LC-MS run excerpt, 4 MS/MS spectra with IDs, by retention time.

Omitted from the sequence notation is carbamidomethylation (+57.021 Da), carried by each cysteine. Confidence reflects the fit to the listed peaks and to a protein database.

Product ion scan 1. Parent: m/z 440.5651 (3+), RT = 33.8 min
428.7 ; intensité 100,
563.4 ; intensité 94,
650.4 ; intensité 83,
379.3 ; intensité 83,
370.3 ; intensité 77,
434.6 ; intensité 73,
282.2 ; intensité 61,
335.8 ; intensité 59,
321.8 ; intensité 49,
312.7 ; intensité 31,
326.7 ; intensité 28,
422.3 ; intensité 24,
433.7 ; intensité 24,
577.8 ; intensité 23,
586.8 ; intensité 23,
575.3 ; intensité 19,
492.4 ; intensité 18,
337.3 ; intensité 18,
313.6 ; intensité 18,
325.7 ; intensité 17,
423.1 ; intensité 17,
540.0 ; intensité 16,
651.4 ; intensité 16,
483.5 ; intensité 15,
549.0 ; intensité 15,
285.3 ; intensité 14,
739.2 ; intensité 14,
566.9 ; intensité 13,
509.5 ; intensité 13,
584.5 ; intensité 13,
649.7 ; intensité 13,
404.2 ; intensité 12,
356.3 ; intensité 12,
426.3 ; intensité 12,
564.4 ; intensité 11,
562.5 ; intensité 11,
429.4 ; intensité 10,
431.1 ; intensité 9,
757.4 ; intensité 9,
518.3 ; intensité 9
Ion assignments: {"y3 +IAK[Label:13C(6)]": 337.3, "y5 +PE": 563.4, "y5^2": 282.2, "y6 +S": 650.4, "y6^2": 325.7, "y9^2 +HTF": 518.3, "y10^2 +H": 586.8, "b2 +FH": 285.3, "b3 +H": 422.3, "b5^2 +TF": 335.8, "b6 +S": 757.4, "b6^2": 379.3, "b8^2 +PE": 492.4, "b9^2 +I": 549.0, "b10^2 +A": 584.5, "b3-H2O": 404.2, "b6-H2O^2": 370.3, "b8-H2O^2": 483.5, "b9-H2O^2": 540.0, "prec-H2O^3": 434.6, "y5+i": 564.4, "y6+i": 651.4}
Shortlist:
1. FHHTFSPEIAK[Label:13C(6)]: 99%
PTMs: a heavy SILAC label on K11; Precursor error: -2.3 ppm; Explained intensity: 65%; Species: Mus musculus; Precursor neutral mass: 1318.673 Da

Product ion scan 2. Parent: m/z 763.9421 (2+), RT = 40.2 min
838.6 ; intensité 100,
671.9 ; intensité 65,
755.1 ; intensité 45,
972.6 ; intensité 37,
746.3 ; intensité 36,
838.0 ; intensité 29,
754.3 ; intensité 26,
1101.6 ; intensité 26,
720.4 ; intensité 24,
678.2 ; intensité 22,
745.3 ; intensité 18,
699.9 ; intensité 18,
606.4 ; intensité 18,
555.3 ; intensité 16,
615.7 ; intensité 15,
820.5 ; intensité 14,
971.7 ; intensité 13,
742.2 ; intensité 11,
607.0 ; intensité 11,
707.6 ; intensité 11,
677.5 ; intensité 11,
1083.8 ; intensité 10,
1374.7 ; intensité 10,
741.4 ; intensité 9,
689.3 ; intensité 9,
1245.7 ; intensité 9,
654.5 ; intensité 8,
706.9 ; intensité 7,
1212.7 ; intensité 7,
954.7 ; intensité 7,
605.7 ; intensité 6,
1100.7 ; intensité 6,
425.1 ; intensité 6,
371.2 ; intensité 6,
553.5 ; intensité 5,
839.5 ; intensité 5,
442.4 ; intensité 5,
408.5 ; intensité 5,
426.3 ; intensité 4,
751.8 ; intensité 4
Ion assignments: {"y5": 553.5, "y6 +T": 654.5, "y7 +S": 741.4, "y7^2": 371.2, "y8 +P": 838.6, "y9 +K[Label:13C(6)]": 972.6, "y10 +E": 1101.6, "y12^2 +LQ": 671.9, "y13^2 +A": 707.6, "b5": 555.3, "b6 +K[Label:13C(6)]": 689.3, "b12": 1245.7, "b13 +E": 1374.7, "y8-H2O": 820.5, "y9-H2O": 954.7, "y11-NH3": 1212.7, "y11-H2O^2": 606.4, "prec-H2O^2": 755.1, "y8+i": 839.5}
Shortlist:
1. LALQEK[Label:13C(6)]PSTGTLEK[Label:13C(6)]: 99%
PTMs: a heavy SILAC label on K6 and a heavy SILAC label on K14; Precursor error: -3.8 ppm; Explained intensity: 58%; Species: Mus musculus; Precursor neutral mass: 1525.870 Da

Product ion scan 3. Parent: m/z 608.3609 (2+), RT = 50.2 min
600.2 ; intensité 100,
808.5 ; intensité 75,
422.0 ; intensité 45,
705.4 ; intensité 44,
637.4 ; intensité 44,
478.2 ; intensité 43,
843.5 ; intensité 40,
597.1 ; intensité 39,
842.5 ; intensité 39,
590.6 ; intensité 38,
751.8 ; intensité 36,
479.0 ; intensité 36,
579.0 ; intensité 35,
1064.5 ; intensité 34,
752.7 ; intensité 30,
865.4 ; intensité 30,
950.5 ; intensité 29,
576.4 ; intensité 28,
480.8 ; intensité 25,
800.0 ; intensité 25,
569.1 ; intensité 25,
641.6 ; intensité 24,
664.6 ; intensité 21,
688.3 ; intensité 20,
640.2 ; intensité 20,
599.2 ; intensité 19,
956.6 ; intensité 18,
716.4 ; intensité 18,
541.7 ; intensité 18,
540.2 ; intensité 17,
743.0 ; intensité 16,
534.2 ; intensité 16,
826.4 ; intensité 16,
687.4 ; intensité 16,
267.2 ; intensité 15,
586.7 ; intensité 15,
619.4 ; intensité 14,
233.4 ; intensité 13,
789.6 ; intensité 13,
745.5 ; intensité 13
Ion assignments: {"y2 +NK[Label:13C(6)]": 267.2, "y5 +PIV": 576.4, "y6 +E": 705.4, "y7 +H": 842.5, "y7^2": 422.0, "y8^2 +L": 478.2, "b5": 640.2, "y6-H2O": 687.4, "y6-NH3": 688.3, "prec-H2O^2": 599.2, "prec-NH3^2": 600.2}
Shortlist:
1. FLLHEPIVNK[Label:13C(6)]: 99%
PTMs: a heavy SILAC label on K10; Precursor error: -3.8 ppm; Explained intensity: 33%; Species: Mus musculus; Precursor neutral mass: 1214.707 Da

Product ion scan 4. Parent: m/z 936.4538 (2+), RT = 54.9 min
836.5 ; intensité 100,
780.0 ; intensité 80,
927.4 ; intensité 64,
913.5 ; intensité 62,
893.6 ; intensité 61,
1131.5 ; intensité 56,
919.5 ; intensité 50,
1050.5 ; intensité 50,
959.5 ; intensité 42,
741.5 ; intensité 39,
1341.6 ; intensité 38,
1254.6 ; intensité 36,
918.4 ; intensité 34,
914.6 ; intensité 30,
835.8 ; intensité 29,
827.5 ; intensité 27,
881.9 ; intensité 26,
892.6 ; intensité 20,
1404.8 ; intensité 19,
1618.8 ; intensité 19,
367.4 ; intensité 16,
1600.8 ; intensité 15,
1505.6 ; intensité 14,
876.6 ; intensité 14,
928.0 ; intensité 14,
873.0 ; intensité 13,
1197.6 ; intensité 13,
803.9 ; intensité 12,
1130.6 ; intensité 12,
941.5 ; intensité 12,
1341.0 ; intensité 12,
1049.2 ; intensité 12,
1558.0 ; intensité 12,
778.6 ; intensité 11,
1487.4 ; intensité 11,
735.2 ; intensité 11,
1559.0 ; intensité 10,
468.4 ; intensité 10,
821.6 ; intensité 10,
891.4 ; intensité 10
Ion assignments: {"y3 +LTK[Label:13C(6)]": 367.4, "y4 +T": 468.4, "y6 +CL": 741.5, "y8 +GD": 913.5, "y9 +H": 1050.5, "y10 +F": 1197.6, "y11 +G": 1254.6, "y12 +S": 1341.6, "y14^2 +GC": 780.0, "y15^2 +I": 836.5, "b9": 959.5, "b11 +GD": 1131.5, "b13 +CL": 1404.8, "b14 +T": 1505.6, "b15 +L": 1618.8, "y15-H2O^2": 827.5, "b9-H2O": 941.5, "b15-H2O": 1600.8, "prec-H2O^2": 927.4, "y8+i": 914.6}
Shortlist:
1. TVIGCSGFHGDCLTLTK[Label:13C(6)]: 99%
PTMs: a heavy SILAC label on K17; Precursor error: -4.4 ppm; Explained intensity: 66%; Species: Mus musculus; Precursor neutral mass: 1870.893 Da

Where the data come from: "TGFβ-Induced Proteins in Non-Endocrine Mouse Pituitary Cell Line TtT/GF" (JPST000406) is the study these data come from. Taxon: Mus musculus. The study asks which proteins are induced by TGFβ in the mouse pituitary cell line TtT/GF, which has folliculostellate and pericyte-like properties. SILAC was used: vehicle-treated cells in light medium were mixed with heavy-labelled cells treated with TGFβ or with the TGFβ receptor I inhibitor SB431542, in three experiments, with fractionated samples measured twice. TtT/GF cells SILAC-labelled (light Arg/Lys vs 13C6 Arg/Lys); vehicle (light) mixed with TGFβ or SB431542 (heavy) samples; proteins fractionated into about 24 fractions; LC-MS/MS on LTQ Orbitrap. The sample: strain: TtT/GF; material: cultured cells; silac mix: vehicle (light) and TGFβ (heavy); fraction: fraction 14. The sample was digested using trypsin. The peptides were measured on LTQ Orbitrap. The fragment scans are low resolution (about ±0.5 m/z).